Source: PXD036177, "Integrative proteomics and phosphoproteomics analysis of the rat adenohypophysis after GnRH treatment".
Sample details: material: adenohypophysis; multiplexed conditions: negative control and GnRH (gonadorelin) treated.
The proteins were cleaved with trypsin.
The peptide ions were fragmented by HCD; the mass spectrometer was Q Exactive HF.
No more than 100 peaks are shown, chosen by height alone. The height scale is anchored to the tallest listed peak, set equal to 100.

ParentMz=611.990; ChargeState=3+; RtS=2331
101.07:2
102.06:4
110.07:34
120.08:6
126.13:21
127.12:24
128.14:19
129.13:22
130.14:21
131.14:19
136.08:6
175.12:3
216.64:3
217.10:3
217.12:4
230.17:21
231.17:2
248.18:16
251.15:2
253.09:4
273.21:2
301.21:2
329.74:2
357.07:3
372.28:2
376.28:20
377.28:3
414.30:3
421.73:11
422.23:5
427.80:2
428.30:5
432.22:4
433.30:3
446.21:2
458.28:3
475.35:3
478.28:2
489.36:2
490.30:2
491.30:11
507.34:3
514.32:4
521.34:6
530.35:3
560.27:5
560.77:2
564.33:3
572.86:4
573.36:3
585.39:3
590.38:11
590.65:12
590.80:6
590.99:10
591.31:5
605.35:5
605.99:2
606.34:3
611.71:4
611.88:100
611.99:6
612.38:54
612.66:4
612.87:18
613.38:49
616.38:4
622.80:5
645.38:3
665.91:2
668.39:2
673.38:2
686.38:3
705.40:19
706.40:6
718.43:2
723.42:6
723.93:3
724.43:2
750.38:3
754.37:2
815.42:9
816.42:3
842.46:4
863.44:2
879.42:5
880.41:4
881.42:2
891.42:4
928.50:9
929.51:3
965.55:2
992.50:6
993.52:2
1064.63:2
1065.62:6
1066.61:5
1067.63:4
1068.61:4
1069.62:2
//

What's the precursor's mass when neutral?
It is 1832.948 Da, since (m/z − 1.00728) × 3 gives that value.

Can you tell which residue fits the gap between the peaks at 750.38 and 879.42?
The match is glutamate (E): gap 129.04, residue mass 129.04.

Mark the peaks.
376.28 = y1 +K(+229.16), 491.30 = y2 +D, 590.38 = y3 +V, 705.40 = y4 +D, 842.46 = y5 +H, 421.73 = y5++, 478.28 = y6++ +L, 490.30 = b2 +(+229.16)-M(+15.99)I, 750.38 = b4 +ME, 879.42 = b5 +E, 992.50 = b6 +L, 622.80 = b8++ +HD, 686.38 = b4-CH4SO, 815.42 = b5-CH4SO, 928.50 = b6-CH4SO, 590.65 = parent-CH4SO+++, 605.99 = parent-H2O+++, 611.99 = parent+++, 102.06 = imm(E), 110.07 = imm(H), 230.17 = cleaved tag, 126.13 = tag reporter, 127.12 = tag reporter, 128.14 = tag reporter, 129.13 = tag reporter, 130.14 = tag reporter, 131.14 = tag reporter, 231.17 = cleaved tag isotope, 377.28 = y1 isotope, 422.23 = y5++ isotope, 590.99 = parent-CH4SO+++ isotope, 706.40 = y4 isotope, 816.42 = b5-CH4SO isotope, 880.41 = b5 isotope, 881.42 = b5 2nd isotope, 929.51 = b6-CH4SO isotope

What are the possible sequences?
(+229.16)-M(+15.99)IMEELHDVDK(+229.16)
Probability correct: 95%
Other candidates: (+229.16)-MIM(+15.99)EELHDVDK(+229.16) (confidence 5%)
The peaks do not settle the modification site.